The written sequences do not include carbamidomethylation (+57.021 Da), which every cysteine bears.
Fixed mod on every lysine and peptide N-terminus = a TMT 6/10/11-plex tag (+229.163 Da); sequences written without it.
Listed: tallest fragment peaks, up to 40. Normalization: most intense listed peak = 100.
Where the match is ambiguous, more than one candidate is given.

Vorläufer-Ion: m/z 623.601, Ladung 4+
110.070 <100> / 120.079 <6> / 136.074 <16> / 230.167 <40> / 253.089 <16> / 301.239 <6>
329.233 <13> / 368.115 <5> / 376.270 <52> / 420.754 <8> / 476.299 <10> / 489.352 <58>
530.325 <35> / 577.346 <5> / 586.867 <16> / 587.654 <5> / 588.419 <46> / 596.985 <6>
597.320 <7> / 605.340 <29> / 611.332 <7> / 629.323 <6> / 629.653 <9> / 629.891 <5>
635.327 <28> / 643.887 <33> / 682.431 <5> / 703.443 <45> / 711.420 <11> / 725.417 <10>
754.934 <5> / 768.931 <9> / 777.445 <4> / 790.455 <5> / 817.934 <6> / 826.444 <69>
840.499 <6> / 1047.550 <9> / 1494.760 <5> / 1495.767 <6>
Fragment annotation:
| m/z | ion |
|---|---|
| 376.270 | y1 |
| 489.352 | y2 |
| 588.419 | y3 |
| 703.443 | y4 |
| 840.499 | y5 |
| 420.754 | y5²⁺ |
| 329.233 | b1 |
| 476.299 | b2 |
| 605.340 | b3 |
| 530.325 | b5²⁺ |
| 586.867 | b6²⁺ |
| 643.887 | b7²⁺ |
| 725.417 | b8²⁺ |
| 768.931 | b9²⁺ |
| 826.444 | b10²⁺ |
| 596.985 | b11³⁺ |
| 635.327 | b12³⁺ |
| 817.934 | b10-NH3²⁺ |
| 301.239 | a1 |
| 577.346 | a3 |
| 253.089 | int DH |
| 368.115 | int DHD |
| 682.431 | int PKLN |
| 110.070 | imm. H |
| 120.079 | imm. F |
| 136.074 | imm. Y |
| 230.167 | cleaved tag |
| 597.320 | b11³⁺+i |
Candidate sequences:
1) VFEPKLNYSDHDVIK (prob. 99%)
Modifications: only the fixed ones
Monoisotopic mass: 2490.4091 Da
Bond coverage: 13 of 14
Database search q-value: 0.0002
Organism: Mus musculus

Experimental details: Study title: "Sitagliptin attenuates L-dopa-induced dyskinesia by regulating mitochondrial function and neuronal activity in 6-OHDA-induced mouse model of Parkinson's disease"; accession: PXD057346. The sample material stems from Mus musculus. Sample details: run type: fraction series; material: striatum; mixed conditions: vehicle + L-dopa and sitagliptin + L-dopa; fraction: fraction 09. Proteins were cut into peptides with trypsin. The peptide ions were fragmented by HCD; the mass spectrometer was Orbitrap Exploris 240.